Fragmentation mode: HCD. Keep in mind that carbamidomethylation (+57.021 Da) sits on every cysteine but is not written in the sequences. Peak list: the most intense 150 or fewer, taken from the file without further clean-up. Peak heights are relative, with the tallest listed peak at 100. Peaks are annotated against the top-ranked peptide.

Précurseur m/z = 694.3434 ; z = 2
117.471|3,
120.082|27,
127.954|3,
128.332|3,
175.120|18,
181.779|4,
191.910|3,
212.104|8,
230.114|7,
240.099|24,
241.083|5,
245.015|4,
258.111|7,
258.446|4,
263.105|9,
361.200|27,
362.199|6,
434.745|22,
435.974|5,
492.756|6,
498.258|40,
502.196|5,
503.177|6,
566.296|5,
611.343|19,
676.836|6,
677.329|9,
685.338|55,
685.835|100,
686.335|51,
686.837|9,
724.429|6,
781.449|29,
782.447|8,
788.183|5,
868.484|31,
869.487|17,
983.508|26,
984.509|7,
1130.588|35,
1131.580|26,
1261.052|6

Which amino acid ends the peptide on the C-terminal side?
R (arginine).

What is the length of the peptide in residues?
A total of 11 residues.

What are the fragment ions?
y(1) at 175.120; y(2) at 361.200; y(3) at 498.258; y(4) at 611.343; y(5) at 724.429; y(6) at 781.449; y(7) at 868.484; y(7) 2+ at 434.745; y(8) at 983.508; y(9) at 1130.588; b(2) at 258.111; b(2)-H2O at 240.099; b(2)-NH3 at 241.083; b(4)-H2O at 502.196; b(4)-NH3 at 503.177; a(2) at 230.114; precursor-H2O 2+ at 685.338; precursor-NH3 2+ at 685.835; int FD at 263.105; imm. F at 120.082; precursor-NH3 2+ 13C at 686.335; precursor-NH3 2+ 13C2 at 686.837; y(6) 13C at 782.447; y(7) 13C at 869.487; y(8) 13C at 984.509

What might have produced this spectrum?
  QEFDSGLLHWR [very high, 99%]

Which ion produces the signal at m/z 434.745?
What appears at m/z 434.745 is y(7) 2+, namely the last 7 residues (SGLLHWR), charge 2+.

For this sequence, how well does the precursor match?
The deviation from the calculated m/z of 694.3413 is +3.0 ppm.

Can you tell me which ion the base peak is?
It is precursor-NH3 2+ at m/z 685.835: the whole peptide after loss of ammonia.